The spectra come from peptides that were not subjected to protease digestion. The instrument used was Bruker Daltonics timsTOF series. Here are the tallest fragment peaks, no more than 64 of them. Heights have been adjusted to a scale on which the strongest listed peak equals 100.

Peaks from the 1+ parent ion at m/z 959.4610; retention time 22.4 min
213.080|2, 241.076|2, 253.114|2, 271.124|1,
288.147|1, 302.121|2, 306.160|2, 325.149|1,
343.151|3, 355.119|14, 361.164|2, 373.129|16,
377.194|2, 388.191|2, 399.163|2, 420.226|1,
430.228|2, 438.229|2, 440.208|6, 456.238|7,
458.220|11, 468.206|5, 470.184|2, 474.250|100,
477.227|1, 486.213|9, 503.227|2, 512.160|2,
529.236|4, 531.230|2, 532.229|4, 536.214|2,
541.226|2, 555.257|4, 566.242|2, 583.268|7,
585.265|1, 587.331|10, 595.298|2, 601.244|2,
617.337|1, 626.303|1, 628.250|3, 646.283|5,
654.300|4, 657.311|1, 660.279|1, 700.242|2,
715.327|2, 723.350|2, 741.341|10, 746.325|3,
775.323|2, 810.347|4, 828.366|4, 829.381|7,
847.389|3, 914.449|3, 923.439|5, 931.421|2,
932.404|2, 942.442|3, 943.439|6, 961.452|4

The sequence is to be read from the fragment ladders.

Charge 1+ and m/z 959.4610 put the neutral mass of the precursor at 958.454 Da.

From the C-terminus, the y series, with water plus one proton (19.018) as its origin:
y? 306.160: +287.142 = a gap (could be M + R, or T + W, in either order)
y? 377.194: +71.034 = A
y? 474.250: +97.056 = P
y? 587.331: +113.081 = L/I
From the end of the y ladder to the whole peptide (MH+): 372.13 = residues left unassigned

b series (read from the N-terminus; start 1.007, a proton):
b? 373.129: +372.122 = residues left unassigned
b? 486.213: +113.084 = L/I
b? 583.268: +97.055 = P
b? 654.300: +71.032 = A
b? 741.341: +87.041 = S
b? 828.366: +87.025 = S
Mass difference, last b ion to MH+ minus H2O: 113.08 = L/I

The steps fix <372.122>LPASSL, where a mass stands for residues that they leave open. Leu and Ile weigh the same, so both are written L.

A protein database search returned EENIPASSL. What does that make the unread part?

372.122: EEN, 372.128 by calculation
The whole peptide comes to 958.461 Da, against 958.454 measured.

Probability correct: 0.99
Peak identities: 474.25 -> y5, 373.13 -> b3, 458.22 -> a4, 587.33 -> y6, 741.34 -> b7, 486.21 -> b4, 583.27 -> b5, 456.24 -> y5-H2O, 468.21 -> b4-H2O, 828.37 -> b8, 810.35 -> b8-H2O, 654.30 -> b6, 343.15 -> int PASS, 942.44 -> p-NH3, 566.24 -> b5-NH3, 377.19 -> y4, 306.16 -> y3, 288.15 -> y3-H2O, 626.30 -> a6